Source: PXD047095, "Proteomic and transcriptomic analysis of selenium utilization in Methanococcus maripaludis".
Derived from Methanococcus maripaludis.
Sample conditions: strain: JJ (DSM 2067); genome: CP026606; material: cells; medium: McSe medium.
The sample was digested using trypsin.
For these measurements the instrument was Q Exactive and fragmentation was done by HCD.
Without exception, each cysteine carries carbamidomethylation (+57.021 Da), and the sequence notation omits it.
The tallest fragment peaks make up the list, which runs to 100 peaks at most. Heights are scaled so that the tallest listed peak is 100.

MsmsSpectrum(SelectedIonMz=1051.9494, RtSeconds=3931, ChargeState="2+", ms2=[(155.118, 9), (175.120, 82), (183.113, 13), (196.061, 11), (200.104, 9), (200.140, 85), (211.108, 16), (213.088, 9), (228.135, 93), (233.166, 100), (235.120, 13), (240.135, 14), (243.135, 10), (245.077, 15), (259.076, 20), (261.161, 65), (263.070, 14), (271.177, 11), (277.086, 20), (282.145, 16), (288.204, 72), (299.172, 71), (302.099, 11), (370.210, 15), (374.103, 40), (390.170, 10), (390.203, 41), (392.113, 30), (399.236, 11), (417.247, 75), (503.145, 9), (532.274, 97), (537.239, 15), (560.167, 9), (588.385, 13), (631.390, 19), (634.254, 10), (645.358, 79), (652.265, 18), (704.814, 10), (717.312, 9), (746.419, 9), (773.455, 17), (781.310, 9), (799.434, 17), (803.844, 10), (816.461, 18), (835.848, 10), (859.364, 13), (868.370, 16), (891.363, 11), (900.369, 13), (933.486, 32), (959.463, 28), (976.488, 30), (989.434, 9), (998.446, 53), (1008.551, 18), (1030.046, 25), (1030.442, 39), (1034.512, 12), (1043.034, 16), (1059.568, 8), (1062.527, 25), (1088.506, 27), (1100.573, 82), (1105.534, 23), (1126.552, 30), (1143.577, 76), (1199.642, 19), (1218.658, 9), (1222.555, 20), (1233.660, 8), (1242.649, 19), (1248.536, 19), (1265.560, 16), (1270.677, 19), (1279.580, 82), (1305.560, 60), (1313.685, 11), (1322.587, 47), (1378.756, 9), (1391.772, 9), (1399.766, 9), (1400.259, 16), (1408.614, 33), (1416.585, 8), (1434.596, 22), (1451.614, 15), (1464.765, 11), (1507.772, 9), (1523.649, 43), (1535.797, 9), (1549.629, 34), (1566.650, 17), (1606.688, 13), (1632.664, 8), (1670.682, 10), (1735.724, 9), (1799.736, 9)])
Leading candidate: FLEM[+15.9949]DEGCECK[+43.0058]LDEIR [0.90]
Formula: C85H135N23O33S3; Calculated mass: 2101.8755 Da; Mass error: +4.2 ppm; Matched intensity: 47%; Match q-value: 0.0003; Source protein: Fructose-1,6-bisphosphate aldolase/phosphatase (fbp, A0A2L1C9W3); Residues: 362-377; Measured neutral mass: 2101.884 Da
Fragment matches: y1 175.120; y2 288.204; y3 417.247; y4 532.274; y5 645.358; y6 816.461; y7 976.488; y8 1105.534; y9 1265.560; y10 1322.587; y12 1566.650; b2 261.161; b3 390.203; b4 537.239; b5 652.265; b6 781.310; y2-NH3 271.177; y3-H2O 399.236; y6-NH3 799.434; y7-NH3 959.463; y8-NH3 1088.506; y9-NH3 1248.536; y10-NH3 1305.560; y11-NH3 1434.596; y11-H2O^2+ 717.312; y12-NH3 1549.629; b5-H2O 634.254; a2 233.166; int. LE 243.135; int. DE 245.077; int. EM[+15.9949]-H2O 259.076; int. M[+15.9949]D 263.070; int. EM[+15.9949] 277.086; int. DEG 302.099; int. EM[+15.9949]D-H2O 374.103; int. LEM[+15.9949] 390.170; int. EM[+15.9949]D 392.113